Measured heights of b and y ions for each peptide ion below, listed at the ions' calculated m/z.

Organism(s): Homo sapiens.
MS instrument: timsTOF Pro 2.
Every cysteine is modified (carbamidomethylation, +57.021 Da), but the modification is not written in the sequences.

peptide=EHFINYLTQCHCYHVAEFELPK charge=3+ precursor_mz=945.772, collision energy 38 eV
267.109, 24.8% <b2>
357.250, 51.8% <y3>
414.177, 15.3% <b3>
633.361, 61.3% <y5>
833.440, 38.0% <y7>
845.379, 48.9% <y13++>
883.874, 94.1% <b13++>
959.932, 100.0% <y15++>
1069.568, 29.9% <y9>
1098.006, 73.7% <y17++>
1155.028, 54.7% <y18++>
1211.570, 53.3% <y19++>
1240.033, 75.2% <b19++>
1285.104, 94.9% <y20++>

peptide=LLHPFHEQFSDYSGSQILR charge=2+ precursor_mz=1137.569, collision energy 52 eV
364.234, 100.0% <b3>
608.355, 28.8% <b5>
673.399, 60.6% <y6>
745.414, 50.8% <b6>
923.495, 65.1% <y8>
1351.643, 40.2% <b11>
1400.680, 39.4% <y12>

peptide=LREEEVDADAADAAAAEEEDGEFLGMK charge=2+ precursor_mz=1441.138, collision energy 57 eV
595.327, 43.4% <y5>
781.391, 64.6% <y7>
871.416, 100.0% <b7>
896.418, 60.2% <y8>
1496.657, 38.1% <y14>

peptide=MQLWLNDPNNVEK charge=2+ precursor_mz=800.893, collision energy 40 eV
260.106, 47.6% <b2>
373.190, 100.0% <b3>
375.224, 17.9% <y3>
489.267, 50.5% <y4>
559.270, 88.2% <b4>
603.310, 37.7% <y5>
672.354, 40.6% <b5>
700.362, 57.1% <y6>
786.397, 48.6% <b6>
815.389, 42.9% <y7>
929.432, 15.6% <y8>
1042.516, 54.2% <y9>
1228.596, 16.5% <y10>
1341.680, 47.2% <y11>